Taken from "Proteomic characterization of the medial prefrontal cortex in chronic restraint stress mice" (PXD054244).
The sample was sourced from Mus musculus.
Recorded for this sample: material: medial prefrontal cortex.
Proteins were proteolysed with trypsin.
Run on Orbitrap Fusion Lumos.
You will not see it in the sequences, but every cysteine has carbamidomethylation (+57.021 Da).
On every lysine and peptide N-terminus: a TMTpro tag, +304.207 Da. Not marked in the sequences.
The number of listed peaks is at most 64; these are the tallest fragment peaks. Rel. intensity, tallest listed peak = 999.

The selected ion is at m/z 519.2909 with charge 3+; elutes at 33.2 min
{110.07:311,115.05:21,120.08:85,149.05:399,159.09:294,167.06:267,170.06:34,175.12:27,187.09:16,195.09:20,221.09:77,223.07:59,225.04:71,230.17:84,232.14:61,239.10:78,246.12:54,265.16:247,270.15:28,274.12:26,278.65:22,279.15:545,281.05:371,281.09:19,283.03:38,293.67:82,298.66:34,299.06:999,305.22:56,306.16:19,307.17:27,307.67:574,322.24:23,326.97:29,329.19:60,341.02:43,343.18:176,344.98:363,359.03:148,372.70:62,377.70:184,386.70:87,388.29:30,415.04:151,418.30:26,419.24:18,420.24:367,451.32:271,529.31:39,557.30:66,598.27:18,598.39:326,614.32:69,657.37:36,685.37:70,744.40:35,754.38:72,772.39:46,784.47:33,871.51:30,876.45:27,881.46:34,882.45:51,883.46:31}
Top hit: DHGASWFK - 0.99
Modified residues: only the fixed ones
Chemical formula: C60[13C]14H108N14[15N]4O18
Intensity explained: 49%
Backbone bonds with an ion: 7 of 7
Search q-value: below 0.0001
Protein match: Mitogen-activated protein kinase kinase kinase 5 (Map3k5, O35099)
Position in protein: 420-427
Species: Mus musculus
Measured neutral mass: 1554.851 Da
Order taken from the database: none
Matched peaks:
mz,ion
307.67,b3++
279.15,b2++
420.24,b1+
598.39,y2+
110.07,immonium H
159.09,immonium W
451.32,y1+
377.70,b5-H2O++
343.18,b4++
386.70,b5++
120.08,immonium F
754.38,b5-H2O+
685.37,b4+
614.32,b3+
557.30,b2+
305.22,tag ion
246.12,int(SW-CO)
772.39,b5+
529.31,a2+
657.37,a4+
744.40,a5+
298.66,b3-H2O++
784.47,y3+
871.51,y4+
270.15,b2-H2O++
274.12,int(SW)
195.09,int(HG)